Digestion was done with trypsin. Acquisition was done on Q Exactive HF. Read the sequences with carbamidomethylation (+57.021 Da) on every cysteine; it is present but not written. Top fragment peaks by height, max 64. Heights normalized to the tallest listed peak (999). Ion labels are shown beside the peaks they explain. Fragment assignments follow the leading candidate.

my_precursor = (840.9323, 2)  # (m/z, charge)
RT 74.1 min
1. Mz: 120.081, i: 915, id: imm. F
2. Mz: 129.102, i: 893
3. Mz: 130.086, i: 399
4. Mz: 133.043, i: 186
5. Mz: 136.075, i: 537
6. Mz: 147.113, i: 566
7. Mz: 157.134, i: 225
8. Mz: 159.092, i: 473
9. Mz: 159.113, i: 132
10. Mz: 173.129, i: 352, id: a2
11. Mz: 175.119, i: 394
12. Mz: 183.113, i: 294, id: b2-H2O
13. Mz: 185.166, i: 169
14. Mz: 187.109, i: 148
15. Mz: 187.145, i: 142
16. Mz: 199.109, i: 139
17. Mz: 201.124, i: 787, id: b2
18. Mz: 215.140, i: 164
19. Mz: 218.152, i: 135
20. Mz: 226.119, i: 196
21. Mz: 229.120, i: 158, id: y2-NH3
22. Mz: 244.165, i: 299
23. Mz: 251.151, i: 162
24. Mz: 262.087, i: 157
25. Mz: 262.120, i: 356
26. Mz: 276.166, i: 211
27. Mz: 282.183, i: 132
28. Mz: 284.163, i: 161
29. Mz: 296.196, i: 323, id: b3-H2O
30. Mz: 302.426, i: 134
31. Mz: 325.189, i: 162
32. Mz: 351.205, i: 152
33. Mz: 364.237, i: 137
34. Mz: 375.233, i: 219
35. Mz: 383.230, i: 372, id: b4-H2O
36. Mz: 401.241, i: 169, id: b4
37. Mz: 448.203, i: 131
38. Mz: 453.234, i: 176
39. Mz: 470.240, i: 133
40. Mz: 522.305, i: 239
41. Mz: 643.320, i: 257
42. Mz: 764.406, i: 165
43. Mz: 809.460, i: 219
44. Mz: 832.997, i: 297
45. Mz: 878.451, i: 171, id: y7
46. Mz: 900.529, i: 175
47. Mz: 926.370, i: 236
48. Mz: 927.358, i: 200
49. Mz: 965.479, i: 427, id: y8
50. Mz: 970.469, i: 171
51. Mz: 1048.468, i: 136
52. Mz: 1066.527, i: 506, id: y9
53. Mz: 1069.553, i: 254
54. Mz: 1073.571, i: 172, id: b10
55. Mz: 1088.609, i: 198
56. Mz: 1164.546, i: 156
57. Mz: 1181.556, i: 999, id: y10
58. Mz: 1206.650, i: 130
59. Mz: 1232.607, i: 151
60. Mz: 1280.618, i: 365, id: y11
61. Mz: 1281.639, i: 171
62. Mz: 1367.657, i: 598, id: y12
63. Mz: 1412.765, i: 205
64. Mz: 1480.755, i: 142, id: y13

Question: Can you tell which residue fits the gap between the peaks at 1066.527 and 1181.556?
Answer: With a residue mass of 115.027, aspartate (D) matches the gap of 115.029.

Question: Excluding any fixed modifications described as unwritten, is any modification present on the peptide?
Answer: No, none to report.

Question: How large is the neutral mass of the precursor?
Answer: That works out to 1679.850 Da: (m/z − 1.00728) × 2.

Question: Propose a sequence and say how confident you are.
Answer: VTISVDTSRNQFSLN
P(correct): 0.98
Lower-ranked matches: none close

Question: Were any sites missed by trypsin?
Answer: 1; cleavage was missed after R9.

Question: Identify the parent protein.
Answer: Immunoglobulin delta heavy chain (P0DOX3), residues 69 to 83.

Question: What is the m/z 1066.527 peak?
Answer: m/z 1066.527 represents y9, namely the last 9 residues (TSRNQFSLN), charge 1+.